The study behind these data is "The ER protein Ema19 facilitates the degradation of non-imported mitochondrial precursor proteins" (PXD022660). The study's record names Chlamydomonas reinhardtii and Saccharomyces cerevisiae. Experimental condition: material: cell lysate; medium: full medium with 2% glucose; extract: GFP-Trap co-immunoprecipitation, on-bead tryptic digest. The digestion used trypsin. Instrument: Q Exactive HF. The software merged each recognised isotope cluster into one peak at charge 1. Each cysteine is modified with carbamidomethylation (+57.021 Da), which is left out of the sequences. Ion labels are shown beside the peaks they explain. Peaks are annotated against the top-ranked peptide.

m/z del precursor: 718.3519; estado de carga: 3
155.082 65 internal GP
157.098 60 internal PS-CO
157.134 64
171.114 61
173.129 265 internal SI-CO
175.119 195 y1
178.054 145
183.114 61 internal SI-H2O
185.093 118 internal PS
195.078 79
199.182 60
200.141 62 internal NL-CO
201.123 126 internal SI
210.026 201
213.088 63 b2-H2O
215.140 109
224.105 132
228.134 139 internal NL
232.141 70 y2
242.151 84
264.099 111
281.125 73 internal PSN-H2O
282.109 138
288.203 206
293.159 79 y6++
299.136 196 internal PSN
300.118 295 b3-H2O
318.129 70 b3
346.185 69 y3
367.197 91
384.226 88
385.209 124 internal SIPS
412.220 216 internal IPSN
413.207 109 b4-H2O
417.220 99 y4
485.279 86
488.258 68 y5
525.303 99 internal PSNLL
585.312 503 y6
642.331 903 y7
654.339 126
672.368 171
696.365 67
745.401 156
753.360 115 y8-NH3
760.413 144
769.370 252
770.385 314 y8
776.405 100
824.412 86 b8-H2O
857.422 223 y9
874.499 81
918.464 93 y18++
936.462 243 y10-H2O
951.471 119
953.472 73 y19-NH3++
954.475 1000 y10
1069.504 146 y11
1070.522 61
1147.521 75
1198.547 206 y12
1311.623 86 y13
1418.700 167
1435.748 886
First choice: ETSIPSNLLEDPSQGPAANGR [0.99]
Modified residues: none
Chemical formula: C89H145N27O35
Matched intensity: 62%
Backbone bonds with an ion: 14 of 20
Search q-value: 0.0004
Taxon: Saccharomyces cerevisiae